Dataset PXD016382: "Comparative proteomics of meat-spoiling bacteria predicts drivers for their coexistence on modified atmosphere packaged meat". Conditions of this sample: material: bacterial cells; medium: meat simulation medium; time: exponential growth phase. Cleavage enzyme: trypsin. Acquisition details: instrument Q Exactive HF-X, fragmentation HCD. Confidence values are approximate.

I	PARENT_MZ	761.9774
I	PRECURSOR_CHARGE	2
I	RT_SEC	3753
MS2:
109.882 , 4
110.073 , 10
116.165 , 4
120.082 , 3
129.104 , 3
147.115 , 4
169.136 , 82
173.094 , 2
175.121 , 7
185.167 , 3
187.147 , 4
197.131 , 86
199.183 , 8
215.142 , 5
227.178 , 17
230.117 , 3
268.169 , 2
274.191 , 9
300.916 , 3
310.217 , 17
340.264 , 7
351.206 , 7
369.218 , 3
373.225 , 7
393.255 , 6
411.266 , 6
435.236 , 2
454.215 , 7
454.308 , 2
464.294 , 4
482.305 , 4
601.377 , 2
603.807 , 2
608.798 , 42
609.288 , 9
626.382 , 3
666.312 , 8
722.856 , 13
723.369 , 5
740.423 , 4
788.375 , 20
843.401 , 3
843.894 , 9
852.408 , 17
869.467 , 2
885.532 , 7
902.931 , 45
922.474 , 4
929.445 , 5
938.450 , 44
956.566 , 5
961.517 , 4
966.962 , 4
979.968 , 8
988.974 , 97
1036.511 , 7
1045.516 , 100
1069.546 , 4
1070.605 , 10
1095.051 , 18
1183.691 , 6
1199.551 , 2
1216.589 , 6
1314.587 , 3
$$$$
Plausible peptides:
  LLILNAGNIVLDVR (90%)
Modified residues: none
Mass error: +10.5 ppm
Explained intensity: 9%
Backbone bonds with an ion: 8 of 13
Neutral mass: 1521.940 Da
Residues the ladder does not order: G7-I9, V10-D12
Annotation: 175.12 y1 | 199.18 a2 | 227.18 b2 | 274.19 y2 | 340.26 b3 | 601.38 y5 | 885.53 y8 | 956.57 y9 | 1070.61 y10 | 1183.69 y11